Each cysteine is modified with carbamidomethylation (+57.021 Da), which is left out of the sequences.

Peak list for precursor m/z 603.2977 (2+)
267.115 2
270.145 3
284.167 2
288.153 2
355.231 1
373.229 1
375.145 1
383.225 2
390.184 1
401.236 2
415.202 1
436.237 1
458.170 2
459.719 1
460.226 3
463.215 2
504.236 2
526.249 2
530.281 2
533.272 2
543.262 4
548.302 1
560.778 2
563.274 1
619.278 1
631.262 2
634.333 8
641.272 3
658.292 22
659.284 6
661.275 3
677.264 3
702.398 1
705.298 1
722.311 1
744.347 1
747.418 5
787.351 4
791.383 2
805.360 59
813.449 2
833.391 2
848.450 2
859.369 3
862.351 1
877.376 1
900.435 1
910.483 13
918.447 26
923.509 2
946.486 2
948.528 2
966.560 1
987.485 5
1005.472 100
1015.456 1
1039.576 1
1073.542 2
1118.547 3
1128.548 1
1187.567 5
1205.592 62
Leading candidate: SLSLFDQMHK, probability 99%
Mods: none
Formula: C53H84N14O16S
Mass error: -8.5 ppm
Matched intensity: 75%
Protein's organism: Periconia digitata
Neutral mass: 1204.581 Da
Order not shown by the fragments: H9-K10
Annotated peaks: 284.167 = y2; 415.202 = y3; 543.262 = y4; 658.292 = y5; 805.360 = y6; 918.447 = y7; 459.719 = y7++; 1005.472 = y8; 1118.547 = y9; 288.153 = b3; 401.236 = b4; 548.302 = b5; 791.383 = b7; 641.272 = y5-NH3; 787.351 = y6-H2O; 900.435 = y7-H2O; 270.145 = b3-H2O; 383.225 = b4-H2O; 1205.592 = parent; 463.215 = internal-SLFD

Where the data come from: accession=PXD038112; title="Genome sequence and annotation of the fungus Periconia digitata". organism=Periconia digitata. Conditions of this sample: strain: Y3 (CNCM I-4278); material: mycelium. Cleaved with trypsin. The experiment used timsTOF Pro as its mass spectrometer.